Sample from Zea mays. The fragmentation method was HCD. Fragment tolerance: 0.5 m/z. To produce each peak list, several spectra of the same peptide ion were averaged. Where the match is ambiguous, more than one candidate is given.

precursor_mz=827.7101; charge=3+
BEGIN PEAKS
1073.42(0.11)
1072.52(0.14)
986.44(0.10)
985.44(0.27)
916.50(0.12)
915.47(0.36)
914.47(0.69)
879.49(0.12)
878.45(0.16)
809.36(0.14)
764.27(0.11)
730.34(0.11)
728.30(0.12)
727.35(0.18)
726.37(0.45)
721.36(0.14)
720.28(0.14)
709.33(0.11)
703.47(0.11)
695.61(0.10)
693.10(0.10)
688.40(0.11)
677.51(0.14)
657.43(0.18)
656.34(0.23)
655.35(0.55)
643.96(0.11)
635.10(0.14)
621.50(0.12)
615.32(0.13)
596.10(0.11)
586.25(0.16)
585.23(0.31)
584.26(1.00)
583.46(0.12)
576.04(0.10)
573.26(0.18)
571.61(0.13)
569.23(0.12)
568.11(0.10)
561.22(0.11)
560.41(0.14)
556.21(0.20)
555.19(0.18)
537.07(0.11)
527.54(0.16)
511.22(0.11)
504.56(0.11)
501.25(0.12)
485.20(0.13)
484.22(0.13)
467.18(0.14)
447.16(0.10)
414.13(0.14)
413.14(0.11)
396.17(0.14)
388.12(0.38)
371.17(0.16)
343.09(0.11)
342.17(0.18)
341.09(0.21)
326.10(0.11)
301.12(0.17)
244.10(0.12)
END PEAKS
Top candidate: QSQSAAM[Oxidation]QN[Deamidated]GTSGGSSASTAAPVSGPK
Match confidence: leaning
Not ruled out: QSQSAAM[Oxidation]Q[Deamidated]NGTSGGSSASTAAPVSGPK (doubtful)
The doubt is over which residue is modified.
Peaks accounted for, assuming the first:
m/z 584.26: y6
m/z 914.47: y10
m/z 655.35: y7
m/z 726.37: y8
m/z 388.12: y4
m/z 915.47: y10 M+1
m/z 585.23: y6 M+1
m/z 985.44: y11
m/z 656.34: y7 M+1
m/z 556.21: b6-NH3
m/z 727.35: y8 M+1
m/z 555.19: b6-H2O
m/z 573.26: b6
m/z 301.12: y3
m/z 878.45: b19^2
m/z 371.17: y4-NH3
m/z 720.28: b7
m/z 414.13: b4-NH3 or y9^2
m/z 809.36: y9-H2O
m/z 1072.52: y12
m/z 484.22: b5-H2O
m/z 244.10: y2
m/z 1073.42: y12 M+1
m/z 326.10: b3-H2O
m/z 709.33: y8-NH3
m/z 413.14: b4-H2O
m/z 986.44: y11 M+1